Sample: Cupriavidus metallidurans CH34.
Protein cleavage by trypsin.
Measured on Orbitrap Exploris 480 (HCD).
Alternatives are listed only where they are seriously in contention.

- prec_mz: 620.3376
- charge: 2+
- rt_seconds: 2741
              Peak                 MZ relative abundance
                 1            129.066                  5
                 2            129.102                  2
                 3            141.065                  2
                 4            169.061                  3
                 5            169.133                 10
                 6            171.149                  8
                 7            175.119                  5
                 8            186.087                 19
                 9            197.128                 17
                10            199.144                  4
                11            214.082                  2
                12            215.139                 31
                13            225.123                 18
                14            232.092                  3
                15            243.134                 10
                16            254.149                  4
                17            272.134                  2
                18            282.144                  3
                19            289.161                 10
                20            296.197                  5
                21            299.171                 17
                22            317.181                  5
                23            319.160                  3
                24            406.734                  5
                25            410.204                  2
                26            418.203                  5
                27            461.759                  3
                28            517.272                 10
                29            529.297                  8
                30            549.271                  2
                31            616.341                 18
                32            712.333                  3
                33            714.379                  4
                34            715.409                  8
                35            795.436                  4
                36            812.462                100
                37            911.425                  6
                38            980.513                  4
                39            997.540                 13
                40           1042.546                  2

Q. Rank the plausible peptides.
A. ELGQPVVVENR - almost certain, 99%

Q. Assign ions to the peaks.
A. 812.462 y7, 215.139 a2, 186.087 internal GQ, 616.341 y5, 225.123 b2-H2O, 197.128 internal PV, 299.171 internal LGQ, 997.540 y9, 517.272 y4, 243.134 b2, 169.133 internal PV-CO, 289.161 y2, 715.409 y6, 171.149 internal VV-CO, 296.197 internal PVV, 175.119 y1, 418.203 y3, 406.734 y7++, 795.436 y7-NH3, 980.513 y9-NH3, 199.144 internal VV, 282.144 b3-H2O, 461.759 y8-H2O++, 272.134 y2-NH3, 410.204 b4-H2O

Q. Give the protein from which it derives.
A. Extra-cytoplasmic Solute Receptor (bug, Q1LP56), residues 90 to 100.

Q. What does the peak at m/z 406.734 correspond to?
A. The ion y7++ accounts for m/z 406.734: the last 7 residues (PVVVENR), charge 2+.

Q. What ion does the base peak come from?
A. m/z 812.462 is due to y7, that is, the last 7 residues (PVVVENR), charge 1+.

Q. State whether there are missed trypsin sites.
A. No site was missed.